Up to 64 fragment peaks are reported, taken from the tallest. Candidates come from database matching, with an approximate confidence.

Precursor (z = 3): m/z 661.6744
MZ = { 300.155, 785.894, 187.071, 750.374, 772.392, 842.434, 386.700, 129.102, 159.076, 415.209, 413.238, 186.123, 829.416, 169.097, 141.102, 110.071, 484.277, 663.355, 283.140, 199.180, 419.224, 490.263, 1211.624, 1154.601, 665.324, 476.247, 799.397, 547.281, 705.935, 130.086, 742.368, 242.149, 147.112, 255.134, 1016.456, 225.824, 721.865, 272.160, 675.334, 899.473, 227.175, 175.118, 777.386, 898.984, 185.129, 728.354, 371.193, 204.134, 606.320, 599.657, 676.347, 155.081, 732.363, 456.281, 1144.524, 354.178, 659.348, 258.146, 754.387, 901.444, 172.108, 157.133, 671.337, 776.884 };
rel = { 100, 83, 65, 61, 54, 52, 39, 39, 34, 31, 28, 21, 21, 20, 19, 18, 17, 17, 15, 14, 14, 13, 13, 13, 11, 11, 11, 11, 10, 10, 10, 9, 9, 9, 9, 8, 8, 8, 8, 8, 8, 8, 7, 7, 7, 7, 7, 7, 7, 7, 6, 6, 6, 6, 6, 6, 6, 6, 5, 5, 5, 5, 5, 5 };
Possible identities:
  DALLAGLK[Carbamidomethyl]QDEPGQAGSQK [fairly confident]
Elemental formula: C83H139N25O31 | Protein: AT-rich interactive domain-containing protein 2 (ARID2, Q68CP9) | Residues: 1694-1712 | Precursor neutral mass: 1982.001 Da | Residues whose order the peaks leave open: D1-A2, G13-Q14, G16-Q18
Annotation: {"y(1)": 147.11, "y(4)": 419.22, "y(5)": 490.26, "y(7)": 675.33, "y(8)": 772.39, "y(8)^2": 386.70, "y(9)": 901.44, "y(10)": 1016.46, "y(11)": 1144.52, "y(12)^2": 665.32, "y(13)^2": 721.87, "y(14)^2": 750.37, "y(15)^2": 785.89, "y(16)^2": 842.43, "y(17)^2": 898.98, "y(17)^3": 599.66, "b(2)": 187.07, "b(3)": 300.16, "b(4)": 413.24, "b(5)": 484.28, "b(11)": 1211.62, "b(11)^2": 606.32, "y(1)-H2O": 129.10, "y(1)-NH3": 130.09, "y(2)-NH3": 258.15, "y(8)-H2O": 754.39, "y(15)-H2O^2": 776.88, "y(15)-NH3^2": 777.39, "a(2)": 159.08, "a(3)": 272.16, "a(5)": 456.28, "internal PG": 155.08, "internal AL-CO": 157.13, "internal AL": 185.13, "internal LL-CO": 199.18, "internal LL": 227.18, "internal LAG": 242.15, "internal PGQ": 283.14, "internal PGQA": 354.18}

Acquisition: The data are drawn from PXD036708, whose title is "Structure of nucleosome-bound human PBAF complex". The specimen is from Homo sapiens. Sample conditions: strain: Expi293F; material: purified recombinant PBAF complex bound to acetylated nucleosome; treatment: DSS cross-linking with ADP-BeF3. The protease used was trypsin. Setup: Q Exactive, HCD.